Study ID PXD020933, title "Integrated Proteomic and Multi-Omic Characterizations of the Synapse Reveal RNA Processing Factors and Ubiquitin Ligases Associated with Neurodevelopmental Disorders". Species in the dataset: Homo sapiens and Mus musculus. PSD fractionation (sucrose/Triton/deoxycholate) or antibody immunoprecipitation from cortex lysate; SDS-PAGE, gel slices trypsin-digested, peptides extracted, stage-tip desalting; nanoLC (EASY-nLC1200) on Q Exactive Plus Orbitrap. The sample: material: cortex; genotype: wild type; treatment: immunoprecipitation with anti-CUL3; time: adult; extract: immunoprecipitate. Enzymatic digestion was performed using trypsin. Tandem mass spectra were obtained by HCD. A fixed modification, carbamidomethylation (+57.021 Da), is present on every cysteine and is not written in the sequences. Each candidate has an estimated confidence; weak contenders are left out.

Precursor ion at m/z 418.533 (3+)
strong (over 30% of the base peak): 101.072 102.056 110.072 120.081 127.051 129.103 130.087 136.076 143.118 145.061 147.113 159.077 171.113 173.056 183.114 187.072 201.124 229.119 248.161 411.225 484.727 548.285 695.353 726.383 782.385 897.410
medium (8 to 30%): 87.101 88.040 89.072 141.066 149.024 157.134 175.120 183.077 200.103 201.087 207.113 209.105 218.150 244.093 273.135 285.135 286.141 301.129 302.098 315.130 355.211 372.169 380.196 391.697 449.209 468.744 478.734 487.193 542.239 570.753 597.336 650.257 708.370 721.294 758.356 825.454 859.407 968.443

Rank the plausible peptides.
LGN[Deamidated]ADSFHYTK (0.99)

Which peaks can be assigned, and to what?
H immonium: 110.072
y1-H2O: 129.103
y1: 147.113
y7: 897.410
y6: 782.385
y4: 548.285
y3: 411.225
y1-NH3: 130.087
Y immonium: 136.076
F immonium: 120.081
b2: 171.113
y2: 248.161
y8 2+: 484.727
a2: 143.118
y5: 695.353
y8: 968.443
internal SFH: 372.169
y10 2+: 570.753
y6 2+: 391.697
y7 2+: 449.209
internal GN[Deamidated]A: 244.093
internal DSFH: 487.193
y9 2+: 542.239
D immonium: 88.040
internal N[Deamidated]AD: 302.098
b3: 286.141